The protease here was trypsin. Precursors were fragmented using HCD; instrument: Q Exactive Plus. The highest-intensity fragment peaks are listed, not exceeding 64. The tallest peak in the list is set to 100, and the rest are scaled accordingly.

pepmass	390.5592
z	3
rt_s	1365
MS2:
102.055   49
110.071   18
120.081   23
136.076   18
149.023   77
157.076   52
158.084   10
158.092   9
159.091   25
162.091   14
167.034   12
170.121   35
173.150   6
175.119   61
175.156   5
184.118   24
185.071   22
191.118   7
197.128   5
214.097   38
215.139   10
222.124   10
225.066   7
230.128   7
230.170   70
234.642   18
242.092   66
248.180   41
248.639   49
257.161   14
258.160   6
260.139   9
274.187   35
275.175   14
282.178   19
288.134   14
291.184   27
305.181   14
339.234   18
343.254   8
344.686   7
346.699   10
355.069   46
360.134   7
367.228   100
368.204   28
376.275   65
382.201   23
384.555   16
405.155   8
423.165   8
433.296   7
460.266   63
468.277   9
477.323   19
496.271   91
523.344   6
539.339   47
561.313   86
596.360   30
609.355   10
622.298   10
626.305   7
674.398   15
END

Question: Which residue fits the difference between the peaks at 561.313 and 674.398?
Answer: A gap of 113.085 fits leucine or isoleucine (L/I), residue mass 113.084.

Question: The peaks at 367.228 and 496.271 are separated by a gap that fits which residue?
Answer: The spacing comes out at 129.043. That corresponds to glutamate (E), residue mass 129.043.

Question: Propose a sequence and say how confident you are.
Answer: [TMT6plex]-HELTWVR (99%)

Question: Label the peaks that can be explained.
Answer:
102.055	imm E
110.071	imm H
158.092	y1-17
159.091	imm W
175.119	y1
184.118	b1(2+)
197.128	internal-LT-18
215.139	internal-LT
222.124	y3-17(2+)
230.170	cleaved tag
248.639	b2(2+)
257.161	y2-17
260.139	internal-TW-28
274.187	y2
288.134	internal-TW
305.181	b3(2+)
339.234	a1
346.699	b4-18(2+)
367.228	b1
384.555	precursor-18(3+)
460.266	y3
468.277	a2
496.271	b2
561.313	y4
609.355	b3
674.398	y5

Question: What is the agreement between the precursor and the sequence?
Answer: Calculated m/z 390.5591 implies an error of +0.2 ppm.

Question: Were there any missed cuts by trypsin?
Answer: No missed cleavages.